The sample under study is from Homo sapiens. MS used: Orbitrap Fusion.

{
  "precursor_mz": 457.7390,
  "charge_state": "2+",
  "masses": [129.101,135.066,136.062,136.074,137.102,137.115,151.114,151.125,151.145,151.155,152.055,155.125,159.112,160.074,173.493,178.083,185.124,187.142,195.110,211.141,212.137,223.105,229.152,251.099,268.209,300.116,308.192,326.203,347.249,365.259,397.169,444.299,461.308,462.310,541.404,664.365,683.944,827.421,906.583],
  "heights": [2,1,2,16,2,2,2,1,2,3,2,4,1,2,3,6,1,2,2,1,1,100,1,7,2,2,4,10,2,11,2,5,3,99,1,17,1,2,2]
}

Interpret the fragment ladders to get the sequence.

From precursor m/z 457.7390 and charge 2+, the neutral mass comes to 913.463 Da.

y ladder, starting at 19.018 for water plus a proton, read from the C-terminus:
y1 155.125: +136.107 = K(+8.01)
y2 268.209: +113.084 = L/I
y3 365.259: +97.050 = P
y4 462.310: +97.051 = P
y6 664.365: +202.055 = a mass that would fit D + S
y7 827.421: +163.056 = Y
From the last y ion up to MH+: 87.05 = S

Together the steps give SY[202.055]PPLK(+8), with each open stretch written as its mass. Any L could be I.

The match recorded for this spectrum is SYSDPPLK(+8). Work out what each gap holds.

SD accounts for the 202.055 gap (calc. 202.059).
Total: 913.464 Da calculated, 913.463 Da from the precursor.

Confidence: 99%
Assignments: {"136.074": "imm Y", "137.115": "y1-H2O", "155.125": "y1", "195.110": "internal PP", "211.141": "internal PL", "223.105": "a2", "251.099": "b2", "268.209": "y2", "300.116": "internal SDP", "308.192": "internal PPL", "347.249": "y3-H2O", "365.259": "y3", "397.169": "internal SDPP", "444.299": "y4-H2O", "462.310": "y4", "664.365": "y6", "827.421": "y7"}